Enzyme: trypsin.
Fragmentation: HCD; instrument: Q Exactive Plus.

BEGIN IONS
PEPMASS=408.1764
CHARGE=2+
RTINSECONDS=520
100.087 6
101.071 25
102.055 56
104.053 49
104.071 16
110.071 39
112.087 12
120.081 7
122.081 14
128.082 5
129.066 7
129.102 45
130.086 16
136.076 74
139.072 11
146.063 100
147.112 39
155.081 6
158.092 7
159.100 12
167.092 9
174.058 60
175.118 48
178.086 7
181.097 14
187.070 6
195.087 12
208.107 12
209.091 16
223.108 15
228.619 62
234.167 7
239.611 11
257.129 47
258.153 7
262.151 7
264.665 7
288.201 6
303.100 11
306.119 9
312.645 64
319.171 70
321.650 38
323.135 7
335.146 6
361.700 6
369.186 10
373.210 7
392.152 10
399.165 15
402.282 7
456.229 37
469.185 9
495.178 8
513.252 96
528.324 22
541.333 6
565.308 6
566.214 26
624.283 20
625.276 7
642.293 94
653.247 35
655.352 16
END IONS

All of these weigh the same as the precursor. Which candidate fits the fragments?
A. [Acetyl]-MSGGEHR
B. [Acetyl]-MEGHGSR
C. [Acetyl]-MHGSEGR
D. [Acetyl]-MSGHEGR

B.

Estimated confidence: high
Assignments: 146.063 (a1), 513.252 (y5), 642.293 (y6), 319.171 (y3), 312.645 (y6-18(2+)), 228.619 (y4(2+)), 174.058 (b1), 102.055 (imm. E), 104.053 (imm. M), 175.118 (y1), 257.129 (y5(2+)), 110.071 (imm. H), 321.650 (y6(2+)), 456.229 (y4), 624.283 (y6-18), 195.087 (int. GH), 112.087 (imm. R-17), 303.100 (b2), 167.092 (int. GH-28), 262.151 (y2), 158.092 (y1-17), 187.070 (int. EG)